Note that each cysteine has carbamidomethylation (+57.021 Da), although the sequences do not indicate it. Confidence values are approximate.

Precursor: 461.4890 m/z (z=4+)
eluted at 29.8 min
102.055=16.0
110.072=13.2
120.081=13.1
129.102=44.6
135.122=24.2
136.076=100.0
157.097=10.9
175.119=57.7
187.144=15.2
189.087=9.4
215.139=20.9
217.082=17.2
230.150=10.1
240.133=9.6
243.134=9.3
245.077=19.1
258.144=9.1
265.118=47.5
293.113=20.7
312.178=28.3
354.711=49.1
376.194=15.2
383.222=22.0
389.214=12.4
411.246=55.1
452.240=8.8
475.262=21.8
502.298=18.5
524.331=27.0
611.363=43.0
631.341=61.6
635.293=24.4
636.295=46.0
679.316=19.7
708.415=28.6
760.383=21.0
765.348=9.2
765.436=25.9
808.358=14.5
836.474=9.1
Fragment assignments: 175.119: y1; 312.178: y2; 411.246: y3; 524.331: y4; 611.363: y5; 708.415: y6; 354.711: y6 2+; 765.436: y7; 383.222: y7 2+; 836.474: y8; 215.139: b2; 187.144: a2; 217.082: DE-CO internal; 230.150: TK internal; 245.077: DE internal; 265.118: EY-CO internal; 293.113: EY internal; 102.055: immonium E; 110.072: immonium H; 136.076: immonium Y
Rank 1: ITKQEYDEAGPSIVHR
Conf.: confident
Runners-up: none
Molecular formula: C80H127N23O27 | Mass error: -0.2 ppm | Explained intensity: 61% | Source protein: Actin, alpha skeletal muscle (Acta1, P68134) | Species: Mus musculus | Peptide ends: one end was not made by the enzyme

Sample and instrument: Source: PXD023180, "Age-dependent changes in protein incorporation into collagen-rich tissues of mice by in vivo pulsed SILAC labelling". Organism of origin: Mus musculus. Recorded for this sample: treatment: pulsed SILAC heavy lysine diet. Proteins were cut into peptides with trypsin. Fragmentation: HCD.